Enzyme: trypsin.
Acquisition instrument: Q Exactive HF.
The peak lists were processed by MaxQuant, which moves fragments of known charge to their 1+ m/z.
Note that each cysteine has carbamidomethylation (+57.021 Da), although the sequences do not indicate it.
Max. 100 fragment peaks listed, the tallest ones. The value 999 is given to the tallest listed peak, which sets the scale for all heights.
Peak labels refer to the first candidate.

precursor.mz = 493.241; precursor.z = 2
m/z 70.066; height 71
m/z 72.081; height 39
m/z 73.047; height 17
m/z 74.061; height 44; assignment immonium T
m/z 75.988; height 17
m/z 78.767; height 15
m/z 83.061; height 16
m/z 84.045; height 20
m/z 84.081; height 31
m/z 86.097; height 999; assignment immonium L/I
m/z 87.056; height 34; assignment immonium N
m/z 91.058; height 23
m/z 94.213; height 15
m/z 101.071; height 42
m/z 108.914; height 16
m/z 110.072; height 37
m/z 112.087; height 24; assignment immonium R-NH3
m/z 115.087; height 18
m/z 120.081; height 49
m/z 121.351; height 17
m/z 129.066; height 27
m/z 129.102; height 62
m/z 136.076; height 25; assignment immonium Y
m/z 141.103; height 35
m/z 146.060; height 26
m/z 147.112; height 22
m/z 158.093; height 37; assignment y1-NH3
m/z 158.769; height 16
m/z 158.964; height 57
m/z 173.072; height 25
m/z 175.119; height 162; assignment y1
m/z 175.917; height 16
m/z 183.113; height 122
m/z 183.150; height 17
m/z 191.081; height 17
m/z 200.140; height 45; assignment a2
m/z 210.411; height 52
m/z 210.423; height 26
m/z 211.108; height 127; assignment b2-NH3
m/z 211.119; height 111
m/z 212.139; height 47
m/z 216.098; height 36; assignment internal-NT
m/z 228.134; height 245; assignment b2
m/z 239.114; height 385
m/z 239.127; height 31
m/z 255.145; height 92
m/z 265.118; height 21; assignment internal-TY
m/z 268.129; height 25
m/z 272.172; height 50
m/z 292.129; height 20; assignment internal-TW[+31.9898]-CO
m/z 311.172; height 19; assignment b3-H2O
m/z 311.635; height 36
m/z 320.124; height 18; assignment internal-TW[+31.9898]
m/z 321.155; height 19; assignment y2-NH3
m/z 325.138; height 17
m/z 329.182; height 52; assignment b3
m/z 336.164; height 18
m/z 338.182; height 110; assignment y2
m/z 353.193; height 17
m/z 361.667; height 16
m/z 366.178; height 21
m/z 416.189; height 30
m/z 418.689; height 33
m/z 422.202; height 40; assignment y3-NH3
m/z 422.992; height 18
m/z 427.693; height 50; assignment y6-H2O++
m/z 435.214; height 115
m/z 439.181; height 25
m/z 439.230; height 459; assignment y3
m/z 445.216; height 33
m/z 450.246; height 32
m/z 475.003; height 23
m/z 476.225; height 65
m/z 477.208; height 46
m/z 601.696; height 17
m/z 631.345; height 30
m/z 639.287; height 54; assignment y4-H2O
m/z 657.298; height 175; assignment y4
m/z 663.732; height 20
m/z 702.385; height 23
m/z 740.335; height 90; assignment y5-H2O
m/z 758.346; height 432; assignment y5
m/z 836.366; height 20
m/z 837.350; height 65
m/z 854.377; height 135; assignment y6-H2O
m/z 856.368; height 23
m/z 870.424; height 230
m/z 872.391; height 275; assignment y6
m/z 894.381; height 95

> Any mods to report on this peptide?
Yes, the following: dioxidation on W4.

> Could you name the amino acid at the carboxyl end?
That is arginine (R).

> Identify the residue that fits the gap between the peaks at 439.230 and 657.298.
That is a gap of 218.068, so it matches tryptophan (W) with dioxidation (residue mass 218.069).

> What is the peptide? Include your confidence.
LNTW[+31.9898]TYR - 0.90

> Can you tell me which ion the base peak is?
The identity of the m/z 86.097 peak is immonium L/I: the immonium ion of leucine or isoleucine.

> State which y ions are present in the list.
y1, y2, y3, y4, y5 and y6.

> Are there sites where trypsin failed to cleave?
No, none.